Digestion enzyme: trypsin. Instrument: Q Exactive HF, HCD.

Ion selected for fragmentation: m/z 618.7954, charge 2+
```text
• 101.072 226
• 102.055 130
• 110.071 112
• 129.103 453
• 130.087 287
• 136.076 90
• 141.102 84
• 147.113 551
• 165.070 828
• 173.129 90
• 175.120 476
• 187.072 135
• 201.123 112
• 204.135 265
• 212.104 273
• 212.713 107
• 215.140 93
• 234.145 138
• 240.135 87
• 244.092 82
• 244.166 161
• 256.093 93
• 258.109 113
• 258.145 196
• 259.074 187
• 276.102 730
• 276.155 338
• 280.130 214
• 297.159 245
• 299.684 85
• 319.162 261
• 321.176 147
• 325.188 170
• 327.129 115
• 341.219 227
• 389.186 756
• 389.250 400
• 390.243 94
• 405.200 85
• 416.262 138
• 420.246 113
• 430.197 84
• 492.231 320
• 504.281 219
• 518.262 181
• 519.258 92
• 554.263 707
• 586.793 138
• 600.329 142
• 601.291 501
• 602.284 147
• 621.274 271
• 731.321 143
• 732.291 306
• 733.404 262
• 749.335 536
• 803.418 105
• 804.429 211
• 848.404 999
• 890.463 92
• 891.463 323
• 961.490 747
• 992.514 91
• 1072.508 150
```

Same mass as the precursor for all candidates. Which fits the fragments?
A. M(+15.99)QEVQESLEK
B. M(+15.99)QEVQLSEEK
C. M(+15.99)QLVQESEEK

C, i.e. M(+15.99)QLVQESEEK.

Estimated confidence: 0.99
Peak annotations: 101.072 imm Q, 102.055 imm E, 129.103 y1-H2O+, 130.087 y1-NH3+, 147.113 y1+, 212.104 b2-CH4SO+, 258.109 int. QE, 258.145 y2-H2O+, 259.074 b2-NH3+, 276.102 b2+, 276.155 y2+, 325.188 b3-CH4SO+, 341.219 int. QLV, 389.186 b3+, 405.200 y3+, 492.231 y4+, 586.793 precursor-CH4SO++, 621.274 y5+, 731.321 y6-H2O+, 749.335 y6+, 848.404 y7+, 961.490 y8+